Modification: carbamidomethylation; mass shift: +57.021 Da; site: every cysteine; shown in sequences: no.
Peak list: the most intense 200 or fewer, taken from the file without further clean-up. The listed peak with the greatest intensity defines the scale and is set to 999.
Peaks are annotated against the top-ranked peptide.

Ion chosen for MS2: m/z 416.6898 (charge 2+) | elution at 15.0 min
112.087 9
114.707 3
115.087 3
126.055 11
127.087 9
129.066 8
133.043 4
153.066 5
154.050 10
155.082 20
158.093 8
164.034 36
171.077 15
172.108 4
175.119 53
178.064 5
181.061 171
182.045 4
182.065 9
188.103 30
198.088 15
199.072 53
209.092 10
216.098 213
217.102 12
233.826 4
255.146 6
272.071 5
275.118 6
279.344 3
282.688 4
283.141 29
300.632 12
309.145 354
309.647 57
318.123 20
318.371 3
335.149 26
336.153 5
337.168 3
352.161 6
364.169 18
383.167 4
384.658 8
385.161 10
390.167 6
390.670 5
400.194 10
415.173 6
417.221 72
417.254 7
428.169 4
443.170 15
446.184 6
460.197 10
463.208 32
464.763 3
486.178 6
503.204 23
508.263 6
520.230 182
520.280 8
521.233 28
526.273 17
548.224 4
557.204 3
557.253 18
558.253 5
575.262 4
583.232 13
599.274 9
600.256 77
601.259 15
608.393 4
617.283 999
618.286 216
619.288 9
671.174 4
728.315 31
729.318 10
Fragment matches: 112.087 Imm-R-NH3; 127.087 internal-PG-CO; 133.043 Imm-C(cam); 155.082 internal-PG; 158.093 y1-NH3; 175.119 y1; 188.103 a2; 198.088 b2-H2O; 199.072 b2-NH3; 216.098 b2; 217.102 b2 iso1; 283.141 internal-QPG; 300.632 y5-NH3^2+; 309.145 y5^2+; 309.647 y5^2+ iso1; 318.123 y2-NH3; 335.149 y2; 336.153 y2 iso1; 352.161 b4-H2O; 443.170 internal-PGQC; 446.184 y3-NH3; 463.208 y3; 503.204 y4-NH3; 520.230 y4; 521.233 y4 iso1; 600.256 y5-NH3; 601.259 y5-NH3 iso1; 617.283 y5; 618.286 y5 iso1; 619.288 y5 iso2; 728.315 y6-NH3; 729.318 y6-NH3 iso1
Best match: SQPGQCR - 95%
Mods: only the fixed ones | Molecular formula: C31H53N13O12S | Mass error: -0.8 ppm | Precursor neutral mass: 831.365 Da

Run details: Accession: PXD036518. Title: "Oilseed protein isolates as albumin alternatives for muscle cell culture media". Sample conditions: organism: Glycine max; material: soybean protein isolate; extract: alkaline extraction, acid precipitation, soluble at pH 7.2, ultrafiltration 3 kDa. The protease used was trypsin. Fragmentation was carried out by HCD, with Orbitrap Exploris 480 as the instrument.